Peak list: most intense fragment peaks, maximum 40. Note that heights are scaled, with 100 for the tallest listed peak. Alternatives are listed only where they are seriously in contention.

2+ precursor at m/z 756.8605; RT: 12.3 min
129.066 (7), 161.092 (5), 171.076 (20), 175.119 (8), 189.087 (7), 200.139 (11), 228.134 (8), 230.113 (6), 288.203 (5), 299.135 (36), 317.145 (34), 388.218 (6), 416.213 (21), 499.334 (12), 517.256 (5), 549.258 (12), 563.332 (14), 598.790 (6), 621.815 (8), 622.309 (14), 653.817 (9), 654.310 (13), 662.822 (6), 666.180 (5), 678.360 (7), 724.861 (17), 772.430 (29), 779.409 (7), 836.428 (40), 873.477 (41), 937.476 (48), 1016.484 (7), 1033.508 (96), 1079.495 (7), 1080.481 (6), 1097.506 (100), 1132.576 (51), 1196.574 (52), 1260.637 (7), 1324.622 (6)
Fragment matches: 175.12: y1, 288.20: y2, 563.33: y4, 678.36: y5, 779.41: y6, 836.43: y7, 937.48: y8, 1097.51: y9, 549.26: y9++, 1196.57: y10, 598.79: y10++, 1324.62: y11, 662.82: y11++, 189.09: b2, 317.15: b3, 416.21: b4, 499.33: y4-CH4SO, 772.43: y7-CH4SO, 873.48: y8-CH4SO, 1033.51: y9-CH4SO, 1079.50: y9-H2O, 1080.48: y9-NH3, 517.26: y9-CH4SO++, 1132.58: y10-CH4SO, 1260.64: y11-CH4SO, 653.82: y11-H2O++, 654.31: y11-NH3++, 171.08: b2-H2O, 299.14: b3-H2O, 161.09: a2, 388.22: a4, 724.86: parent-CH4SO++, 200.14: internal QV-CO, 228.13: internal QV, 230.11: internal TQ
Proposed sequence: STQVC[+57.0215]TGTDM[+15.9949]KLR (prob. 0.99)
Monoisotopic mass: 1511.7072 Da | Precursor error: -0.5 ppm | Matched intensity: 95% | Cleavages seen: 10 of 12 | Protein's organism: Homo sapiens | Peptide ends: one end was not made by the enzyme | Order not shown by the fragments: S1-T2, M10-K11

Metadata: Sample: Homo sapiens. Recorded for this sample: material: ErbB2 immunoprecipitate, gel band. The proteins were cleaved with trypsin. Peptides were fragmented with HCD and the spectra were recorded on Orbitrap Fusion.